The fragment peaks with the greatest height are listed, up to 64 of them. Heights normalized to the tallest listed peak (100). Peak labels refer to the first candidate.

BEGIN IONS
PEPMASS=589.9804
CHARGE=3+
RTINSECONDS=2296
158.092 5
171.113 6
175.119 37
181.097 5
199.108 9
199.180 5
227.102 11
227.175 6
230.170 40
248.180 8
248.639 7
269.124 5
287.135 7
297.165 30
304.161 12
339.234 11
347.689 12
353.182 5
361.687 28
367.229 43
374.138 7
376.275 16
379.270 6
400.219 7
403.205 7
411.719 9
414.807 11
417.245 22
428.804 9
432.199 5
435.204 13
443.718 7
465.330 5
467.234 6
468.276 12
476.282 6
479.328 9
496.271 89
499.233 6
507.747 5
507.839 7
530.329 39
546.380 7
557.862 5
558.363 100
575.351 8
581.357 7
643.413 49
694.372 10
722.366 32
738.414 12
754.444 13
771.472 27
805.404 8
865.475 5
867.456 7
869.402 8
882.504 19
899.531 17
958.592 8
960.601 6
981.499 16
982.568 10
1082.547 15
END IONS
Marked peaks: y1 +R 175.119; y2 +E 304.161; y3 +L 417.245; y4 +L 530.329; y5 +L 643.413; y6 +Q 771.472; y7 +Q 899.531; b1 +(tmt)-H 367.229; b2 +E 496.271; b2++ 248.639; b3++ +P 297.165; b4 +E 722.366; b4++ 361.687; b5 +M(ox) 869.402; b5++ 435.204; b6++ +Q 499.233; y1-NH3 158.092; y2-NH3 287.135; y3-NH3 400.219; y6-NH3 754.444; y7-NH3 882.504; y8-CH4SO 982.568; b5-CH4SO 805.404; a1 339.234; a2 468.276; a4 694.372; int(EP-CO) 199.108; int(LL-CO) 199.180; int(EP) 227.102; int(LL) 227.175; int(PEM(ox)) 374.138; tag ion 230.170
Assignment: (tmt)-HEPEM(ox)QQLLLER [99%]
Error: +0.3 ppm | Matched intensity: 65% | Cleavages seen: 11 of 11 | Measured neutral mass: 1766.919 Da | Stretches of unproven order: none

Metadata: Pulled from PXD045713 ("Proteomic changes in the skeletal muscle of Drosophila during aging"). This one is from Drosophila melanogaster. Conditions of this sample: run type: fraction series; strain: w1118; material: thorax (skeletal muscle), male; mixed conditions: age 1 week and 8 weeks; fraction: 6. Digestion of the proteins employed trypsin. Instrument: Orbitrap Fusion (fragmentation by HCD).